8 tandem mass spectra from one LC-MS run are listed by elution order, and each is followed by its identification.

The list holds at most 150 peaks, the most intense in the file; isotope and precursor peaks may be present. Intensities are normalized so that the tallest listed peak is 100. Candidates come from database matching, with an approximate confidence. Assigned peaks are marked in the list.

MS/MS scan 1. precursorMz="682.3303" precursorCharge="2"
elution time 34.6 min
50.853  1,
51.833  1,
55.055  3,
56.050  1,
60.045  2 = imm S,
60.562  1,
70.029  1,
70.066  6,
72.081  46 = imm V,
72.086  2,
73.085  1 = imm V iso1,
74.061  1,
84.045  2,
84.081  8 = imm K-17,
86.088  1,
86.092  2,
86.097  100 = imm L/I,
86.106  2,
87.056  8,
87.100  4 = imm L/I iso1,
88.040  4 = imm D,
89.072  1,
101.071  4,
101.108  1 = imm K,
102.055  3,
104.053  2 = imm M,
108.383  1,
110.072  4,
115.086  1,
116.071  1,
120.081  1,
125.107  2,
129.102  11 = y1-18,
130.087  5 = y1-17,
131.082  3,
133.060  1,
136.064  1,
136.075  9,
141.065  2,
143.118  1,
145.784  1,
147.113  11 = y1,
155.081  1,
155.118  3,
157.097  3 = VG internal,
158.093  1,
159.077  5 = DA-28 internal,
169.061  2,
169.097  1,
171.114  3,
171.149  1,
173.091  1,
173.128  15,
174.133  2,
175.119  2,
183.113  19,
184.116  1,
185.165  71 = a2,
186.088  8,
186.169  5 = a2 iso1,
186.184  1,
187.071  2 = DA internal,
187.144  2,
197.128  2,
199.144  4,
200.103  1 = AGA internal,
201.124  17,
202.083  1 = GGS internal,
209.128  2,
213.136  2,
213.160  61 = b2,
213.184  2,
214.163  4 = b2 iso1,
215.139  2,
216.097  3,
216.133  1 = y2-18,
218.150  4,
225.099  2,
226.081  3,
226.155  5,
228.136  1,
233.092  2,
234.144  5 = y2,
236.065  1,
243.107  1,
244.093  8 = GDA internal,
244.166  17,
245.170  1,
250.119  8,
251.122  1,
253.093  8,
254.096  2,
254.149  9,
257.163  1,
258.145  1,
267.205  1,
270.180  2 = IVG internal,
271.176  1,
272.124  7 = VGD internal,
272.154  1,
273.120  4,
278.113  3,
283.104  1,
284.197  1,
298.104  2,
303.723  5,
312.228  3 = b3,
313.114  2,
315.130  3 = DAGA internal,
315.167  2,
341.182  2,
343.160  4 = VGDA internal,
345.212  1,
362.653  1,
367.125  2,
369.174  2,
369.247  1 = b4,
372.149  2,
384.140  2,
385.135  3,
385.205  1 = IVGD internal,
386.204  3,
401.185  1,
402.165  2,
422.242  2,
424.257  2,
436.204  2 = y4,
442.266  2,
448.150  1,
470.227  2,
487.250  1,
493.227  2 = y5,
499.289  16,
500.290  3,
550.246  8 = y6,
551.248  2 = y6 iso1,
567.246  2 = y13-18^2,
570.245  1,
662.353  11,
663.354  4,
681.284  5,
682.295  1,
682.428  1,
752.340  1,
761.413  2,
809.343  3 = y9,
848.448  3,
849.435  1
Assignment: VIVGDAGAMGGSDSK
Match confidence: 99%
Close rivals: nothing close
PTMs: none
Calculated monoisotopic mass: 1362.6449 Da
Bonds covered: 9 of 14
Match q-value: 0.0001

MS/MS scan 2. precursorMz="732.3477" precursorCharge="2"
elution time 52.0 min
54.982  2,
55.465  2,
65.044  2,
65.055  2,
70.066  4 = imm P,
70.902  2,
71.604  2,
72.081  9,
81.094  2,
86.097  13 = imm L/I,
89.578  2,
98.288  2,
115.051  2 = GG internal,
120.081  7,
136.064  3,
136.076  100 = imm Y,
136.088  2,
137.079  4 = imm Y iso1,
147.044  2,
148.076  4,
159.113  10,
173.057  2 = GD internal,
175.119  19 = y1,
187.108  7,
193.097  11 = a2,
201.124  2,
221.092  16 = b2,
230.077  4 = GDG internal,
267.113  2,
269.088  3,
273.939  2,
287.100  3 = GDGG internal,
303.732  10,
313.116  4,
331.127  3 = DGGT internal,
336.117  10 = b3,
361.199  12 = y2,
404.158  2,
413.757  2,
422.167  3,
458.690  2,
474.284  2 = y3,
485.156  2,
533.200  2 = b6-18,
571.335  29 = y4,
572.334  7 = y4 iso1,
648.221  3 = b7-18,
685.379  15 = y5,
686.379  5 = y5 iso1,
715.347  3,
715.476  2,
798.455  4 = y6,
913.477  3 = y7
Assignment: YGDGGTDINPLWR
Match confidence: 99%
Close rivals: nothing close
PTMs: none
Calculated monoisotopic mass: 1462.6841 Da
Bonds covered: 9 of 12
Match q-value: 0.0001

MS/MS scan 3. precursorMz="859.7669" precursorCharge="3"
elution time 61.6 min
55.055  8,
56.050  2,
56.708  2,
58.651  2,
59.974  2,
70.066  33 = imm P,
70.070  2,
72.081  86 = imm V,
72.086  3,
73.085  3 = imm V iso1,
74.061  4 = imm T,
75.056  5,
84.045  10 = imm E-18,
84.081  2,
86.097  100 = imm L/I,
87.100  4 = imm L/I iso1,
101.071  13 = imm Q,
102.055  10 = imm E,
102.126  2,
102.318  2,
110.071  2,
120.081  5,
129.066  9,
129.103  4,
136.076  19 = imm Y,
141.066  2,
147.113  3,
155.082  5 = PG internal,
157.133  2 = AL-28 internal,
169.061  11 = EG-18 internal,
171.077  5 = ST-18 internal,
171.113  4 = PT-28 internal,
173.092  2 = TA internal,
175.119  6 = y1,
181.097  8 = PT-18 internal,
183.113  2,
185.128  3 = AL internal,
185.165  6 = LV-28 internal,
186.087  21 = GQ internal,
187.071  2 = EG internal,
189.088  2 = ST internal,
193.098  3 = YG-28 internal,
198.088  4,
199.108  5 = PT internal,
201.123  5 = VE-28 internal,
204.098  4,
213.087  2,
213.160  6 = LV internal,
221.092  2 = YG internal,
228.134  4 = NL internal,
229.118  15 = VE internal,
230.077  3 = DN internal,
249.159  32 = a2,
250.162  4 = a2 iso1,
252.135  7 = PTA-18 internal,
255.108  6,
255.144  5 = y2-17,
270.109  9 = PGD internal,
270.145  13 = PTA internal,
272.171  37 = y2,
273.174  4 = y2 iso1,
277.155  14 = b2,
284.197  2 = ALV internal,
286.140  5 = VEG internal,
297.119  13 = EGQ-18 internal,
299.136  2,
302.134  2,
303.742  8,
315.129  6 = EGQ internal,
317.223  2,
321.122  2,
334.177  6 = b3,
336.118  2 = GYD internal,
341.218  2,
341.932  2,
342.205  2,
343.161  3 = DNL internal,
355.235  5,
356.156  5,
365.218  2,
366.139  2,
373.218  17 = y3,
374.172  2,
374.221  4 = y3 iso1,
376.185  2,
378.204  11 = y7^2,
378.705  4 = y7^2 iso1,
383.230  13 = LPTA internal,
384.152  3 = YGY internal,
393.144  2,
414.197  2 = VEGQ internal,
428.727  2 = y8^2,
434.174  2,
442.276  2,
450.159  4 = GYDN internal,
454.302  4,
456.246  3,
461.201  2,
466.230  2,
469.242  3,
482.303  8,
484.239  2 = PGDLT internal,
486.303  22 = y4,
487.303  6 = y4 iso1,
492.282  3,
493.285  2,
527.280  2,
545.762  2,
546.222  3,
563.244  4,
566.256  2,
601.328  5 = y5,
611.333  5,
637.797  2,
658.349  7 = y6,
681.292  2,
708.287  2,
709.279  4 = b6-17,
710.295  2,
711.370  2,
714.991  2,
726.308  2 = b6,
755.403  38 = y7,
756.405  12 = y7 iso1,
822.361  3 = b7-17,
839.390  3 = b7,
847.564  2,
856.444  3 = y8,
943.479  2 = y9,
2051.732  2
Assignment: LYGYDNLPTALVEGQSTPGDLTPR
Match confidence: 99%
Close rivals: nothing close
PTMs: none
Calculated monoisotopic mass: 2576.2758 Da
Bonds covered: 13 of 23
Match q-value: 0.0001

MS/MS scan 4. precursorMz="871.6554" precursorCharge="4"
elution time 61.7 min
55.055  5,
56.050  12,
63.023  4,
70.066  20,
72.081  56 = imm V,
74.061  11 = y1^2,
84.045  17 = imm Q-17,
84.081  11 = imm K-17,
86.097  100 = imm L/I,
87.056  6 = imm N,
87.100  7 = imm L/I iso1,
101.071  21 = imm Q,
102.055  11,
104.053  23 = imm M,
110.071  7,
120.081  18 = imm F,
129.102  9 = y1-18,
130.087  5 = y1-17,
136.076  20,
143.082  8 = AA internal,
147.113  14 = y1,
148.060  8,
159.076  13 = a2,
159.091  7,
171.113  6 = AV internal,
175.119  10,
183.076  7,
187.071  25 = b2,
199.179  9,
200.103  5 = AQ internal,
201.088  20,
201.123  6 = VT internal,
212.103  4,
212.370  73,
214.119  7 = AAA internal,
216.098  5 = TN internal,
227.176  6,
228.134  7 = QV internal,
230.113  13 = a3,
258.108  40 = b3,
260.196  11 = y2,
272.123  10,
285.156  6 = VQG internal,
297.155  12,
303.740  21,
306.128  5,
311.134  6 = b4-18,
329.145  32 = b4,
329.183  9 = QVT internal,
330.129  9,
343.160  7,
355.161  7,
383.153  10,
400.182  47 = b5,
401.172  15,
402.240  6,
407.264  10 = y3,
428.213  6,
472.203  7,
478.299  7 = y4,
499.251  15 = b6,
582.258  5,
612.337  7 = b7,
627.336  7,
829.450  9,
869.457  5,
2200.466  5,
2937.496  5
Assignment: DAAAAVIDSDANAQVTQVQGMTNMSSDDQAAFLK
Match confidence: 90%
Close rivals: nothing close
PTMs: none
Calculated monoisotopic mass: 3482.5930 Da
Bonds covered: 10 of 33
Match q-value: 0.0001

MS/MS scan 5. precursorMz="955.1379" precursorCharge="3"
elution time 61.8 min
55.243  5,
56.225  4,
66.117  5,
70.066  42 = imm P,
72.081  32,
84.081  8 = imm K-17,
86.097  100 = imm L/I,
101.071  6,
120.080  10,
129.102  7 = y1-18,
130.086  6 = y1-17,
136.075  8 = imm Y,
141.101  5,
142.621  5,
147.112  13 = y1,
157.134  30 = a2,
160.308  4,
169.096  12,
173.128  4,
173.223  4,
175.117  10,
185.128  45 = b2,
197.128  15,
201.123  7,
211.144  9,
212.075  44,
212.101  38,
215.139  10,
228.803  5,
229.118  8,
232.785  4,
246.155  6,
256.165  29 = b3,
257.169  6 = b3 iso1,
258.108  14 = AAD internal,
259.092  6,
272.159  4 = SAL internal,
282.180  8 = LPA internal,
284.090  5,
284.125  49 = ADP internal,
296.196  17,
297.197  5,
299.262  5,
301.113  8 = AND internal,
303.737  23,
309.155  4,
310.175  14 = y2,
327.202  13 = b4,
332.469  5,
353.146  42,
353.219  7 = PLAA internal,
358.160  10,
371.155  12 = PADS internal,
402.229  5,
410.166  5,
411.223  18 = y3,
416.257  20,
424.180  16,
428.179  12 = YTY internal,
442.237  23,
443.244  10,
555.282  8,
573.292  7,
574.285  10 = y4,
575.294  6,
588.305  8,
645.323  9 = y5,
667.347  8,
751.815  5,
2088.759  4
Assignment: ALAADPGASDTLPADSALANDPLAAYTYK
Match confidence: 90%
Close rivals: nothing close
PTMs: none
Calculated monoisotopic mass: 2862.3923 Da
Bonds covered: 8 of 28
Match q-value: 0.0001

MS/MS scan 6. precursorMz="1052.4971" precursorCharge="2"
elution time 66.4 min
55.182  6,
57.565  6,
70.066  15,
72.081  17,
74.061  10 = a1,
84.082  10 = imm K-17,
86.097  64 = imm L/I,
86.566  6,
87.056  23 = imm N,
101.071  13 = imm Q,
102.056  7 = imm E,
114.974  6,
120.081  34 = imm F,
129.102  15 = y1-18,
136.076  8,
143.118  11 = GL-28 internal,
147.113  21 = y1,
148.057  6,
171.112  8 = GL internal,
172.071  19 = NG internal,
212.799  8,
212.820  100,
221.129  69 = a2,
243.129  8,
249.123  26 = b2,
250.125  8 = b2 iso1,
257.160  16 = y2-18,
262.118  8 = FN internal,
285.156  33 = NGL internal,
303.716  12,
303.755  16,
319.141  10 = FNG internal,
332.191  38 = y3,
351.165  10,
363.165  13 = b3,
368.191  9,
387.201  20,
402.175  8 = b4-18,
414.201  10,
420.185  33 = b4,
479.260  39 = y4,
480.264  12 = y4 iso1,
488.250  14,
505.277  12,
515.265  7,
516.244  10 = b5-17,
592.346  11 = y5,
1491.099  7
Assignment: TFNGLESFDSGDLEIFGQK
Match confidence: 90%
Close rivals: nothing close
PTMs: none
Calculated monoisotopic mass: 2102.9797 Da
Bonds covered: 7 of 18
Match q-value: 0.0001

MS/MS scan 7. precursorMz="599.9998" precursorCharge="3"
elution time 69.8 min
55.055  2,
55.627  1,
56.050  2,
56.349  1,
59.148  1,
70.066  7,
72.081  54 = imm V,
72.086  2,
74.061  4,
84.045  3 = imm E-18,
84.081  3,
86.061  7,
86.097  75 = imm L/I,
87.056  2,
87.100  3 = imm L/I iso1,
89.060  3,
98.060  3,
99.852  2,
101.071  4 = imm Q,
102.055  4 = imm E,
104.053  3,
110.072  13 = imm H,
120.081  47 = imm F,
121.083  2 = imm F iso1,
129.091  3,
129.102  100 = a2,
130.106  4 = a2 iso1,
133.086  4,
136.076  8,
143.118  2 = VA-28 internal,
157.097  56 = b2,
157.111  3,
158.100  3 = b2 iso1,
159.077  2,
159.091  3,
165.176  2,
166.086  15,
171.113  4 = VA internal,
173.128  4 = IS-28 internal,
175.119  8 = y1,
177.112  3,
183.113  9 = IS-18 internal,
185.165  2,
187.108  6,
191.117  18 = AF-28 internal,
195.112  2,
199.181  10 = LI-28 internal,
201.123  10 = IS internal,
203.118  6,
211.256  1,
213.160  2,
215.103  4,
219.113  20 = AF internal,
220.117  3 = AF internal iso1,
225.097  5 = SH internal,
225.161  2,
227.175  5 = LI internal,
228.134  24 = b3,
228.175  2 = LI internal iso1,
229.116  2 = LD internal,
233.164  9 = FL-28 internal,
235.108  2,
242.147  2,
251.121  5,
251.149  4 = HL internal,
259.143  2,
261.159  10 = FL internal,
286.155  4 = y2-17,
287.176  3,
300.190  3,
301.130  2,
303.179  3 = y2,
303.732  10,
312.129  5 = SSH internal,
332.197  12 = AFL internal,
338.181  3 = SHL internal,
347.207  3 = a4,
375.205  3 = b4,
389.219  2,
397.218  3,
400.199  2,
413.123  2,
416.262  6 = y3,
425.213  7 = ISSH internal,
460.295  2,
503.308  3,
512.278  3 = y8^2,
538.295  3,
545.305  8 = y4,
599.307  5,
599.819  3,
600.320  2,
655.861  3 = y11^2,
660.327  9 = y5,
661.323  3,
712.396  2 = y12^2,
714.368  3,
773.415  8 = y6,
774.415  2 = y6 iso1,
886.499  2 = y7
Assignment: GVAFLISSHLLDELQR
Match confidence: 99%
Close rivals: nothing close
PTMs: none
Calculated monoisotopic mass: 1796.9785 Da
Bonds covered: 12 of 15
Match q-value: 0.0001

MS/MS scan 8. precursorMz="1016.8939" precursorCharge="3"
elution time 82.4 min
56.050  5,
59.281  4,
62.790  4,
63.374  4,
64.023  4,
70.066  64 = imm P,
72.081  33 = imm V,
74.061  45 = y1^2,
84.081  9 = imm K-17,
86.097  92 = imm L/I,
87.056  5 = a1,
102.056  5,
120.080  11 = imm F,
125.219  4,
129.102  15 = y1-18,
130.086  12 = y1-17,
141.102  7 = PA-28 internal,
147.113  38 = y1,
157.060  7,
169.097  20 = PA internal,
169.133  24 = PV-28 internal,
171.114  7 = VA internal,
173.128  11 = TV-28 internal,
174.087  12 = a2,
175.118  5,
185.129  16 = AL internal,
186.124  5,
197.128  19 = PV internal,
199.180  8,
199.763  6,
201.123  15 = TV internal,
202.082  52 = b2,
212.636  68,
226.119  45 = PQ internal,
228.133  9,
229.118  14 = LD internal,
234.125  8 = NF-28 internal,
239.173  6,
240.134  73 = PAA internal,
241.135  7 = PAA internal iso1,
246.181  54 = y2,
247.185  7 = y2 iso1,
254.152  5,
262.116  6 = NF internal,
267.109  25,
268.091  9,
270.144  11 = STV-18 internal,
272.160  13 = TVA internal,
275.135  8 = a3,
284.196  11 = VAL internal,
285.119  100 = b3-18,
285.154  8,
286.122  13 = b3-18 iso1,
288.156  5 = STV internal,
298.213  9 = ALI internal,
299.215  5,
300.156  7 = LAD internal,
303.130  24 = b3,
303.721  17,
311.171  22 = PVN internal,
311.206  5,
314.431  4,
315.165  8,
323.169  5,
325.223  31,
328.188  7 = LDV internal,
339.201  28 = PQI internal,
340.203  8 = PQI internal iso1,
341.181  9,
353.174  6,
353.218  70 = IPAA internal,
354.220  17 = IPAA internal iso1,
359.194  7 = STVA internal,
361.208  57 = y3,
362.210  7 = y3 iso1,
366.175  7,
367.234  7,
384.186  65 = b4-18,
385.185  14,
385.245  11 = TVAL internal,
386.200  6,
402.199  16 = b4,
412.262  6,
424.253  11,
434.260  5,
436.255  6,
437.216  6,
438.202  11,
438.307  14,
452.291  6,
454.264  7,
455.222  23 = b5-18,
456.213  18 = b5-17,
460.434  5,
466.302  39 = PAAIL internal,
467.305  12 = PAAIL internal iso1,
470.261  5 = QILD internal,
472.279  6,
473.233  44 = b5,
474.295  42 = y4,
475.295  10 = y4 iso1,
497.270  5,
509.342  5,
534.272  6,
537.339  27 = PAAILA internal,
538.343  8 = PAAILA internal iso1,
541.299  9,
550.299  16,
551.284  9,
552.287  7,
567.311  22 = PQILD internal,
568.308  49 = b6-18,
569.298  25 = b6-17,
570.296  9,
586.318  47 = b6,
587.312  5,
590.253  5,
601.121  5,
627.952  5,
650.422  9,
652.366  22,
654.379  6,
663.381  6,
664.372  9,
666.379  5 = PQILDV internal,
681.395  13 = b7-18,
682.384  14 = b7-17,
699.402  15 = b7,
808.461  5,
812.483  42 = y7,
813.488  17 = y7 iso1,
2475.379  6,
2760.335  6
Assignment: NSTVALIPAAILADTPVNFDNVPQILDVK
Match confidence: 90%
Close rivals: nothing close
PTMs: none
Calculated monoisotopic mass: 3047.6543 Da
Bonds covered: 11 of 28
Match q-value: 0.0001

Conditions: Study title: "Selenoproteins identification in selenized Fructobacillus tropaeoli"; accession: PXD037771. The sample comes from Fructobacillus tropaeoli. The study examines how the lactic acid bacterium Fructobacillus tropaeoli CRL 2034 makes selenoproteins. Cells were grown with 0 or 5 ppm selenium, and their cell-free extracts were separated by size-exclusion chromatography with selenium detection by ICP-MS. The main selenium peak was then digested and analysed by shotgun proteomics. Sample conditions: strain: CRL 2034; material: cell-free extract; medium: MRSf; time: 24 h growth; extract: size-exclusion chromatography selenium peak fraction, trypsin digest. Proteolysis: trypsin. Recorded with HCD fragmentation (instrument: Q Exactive HF).